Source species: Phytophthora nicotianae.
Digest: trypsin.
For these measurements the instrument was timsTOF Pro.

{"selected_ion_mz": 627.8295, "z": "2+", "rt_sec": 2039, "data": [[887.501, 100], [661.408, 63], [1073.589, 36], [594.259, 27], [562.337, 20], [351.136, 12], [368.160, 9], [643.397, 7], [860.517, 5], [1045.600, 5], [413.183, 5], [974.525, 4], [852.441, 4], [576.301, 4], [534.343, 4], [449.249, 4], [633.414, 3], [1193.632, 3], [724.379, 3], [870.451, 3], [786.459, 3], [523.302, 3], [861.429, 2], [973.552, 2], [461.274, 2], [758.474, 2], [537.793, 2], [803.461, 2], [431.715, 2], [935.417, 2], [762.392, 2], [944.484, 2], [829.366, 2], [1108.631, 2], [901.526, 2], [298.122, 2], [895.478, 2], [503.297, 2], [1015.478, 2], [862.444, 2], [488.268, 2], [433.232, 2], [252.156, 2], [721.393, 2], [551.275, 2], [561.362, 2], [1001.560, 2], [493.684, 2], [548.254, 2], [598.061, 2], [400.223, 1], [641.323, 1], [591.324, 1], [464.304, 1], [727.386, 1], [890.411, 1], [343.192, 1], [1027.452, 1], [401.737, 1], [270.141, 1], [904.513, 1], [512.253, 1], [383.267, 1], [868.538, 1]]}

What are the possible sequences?
TPLHIVPEWY
Est. probability: 0.98
Not ruled out: none found

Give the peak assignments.
368.160 = y2; 413.183 = internal PEW; 449.249 = b4; 512.253 = internal VPEW; 534.343 = a5; 562.337 = b5; 594.259 = y4; 633.414 = a6; 643.397 = b6-H2O; 661.408 = b6; 887.501 = b8; 1073.589 = b9

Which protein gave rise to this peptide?
Cytochrome b (cob, A0A222AK31), residues 264 to 273.

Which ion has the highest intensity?
The signal at m/z 887.501 corresponds to b8, namely the first 8 residues (TPLHIVPE), charge 1+.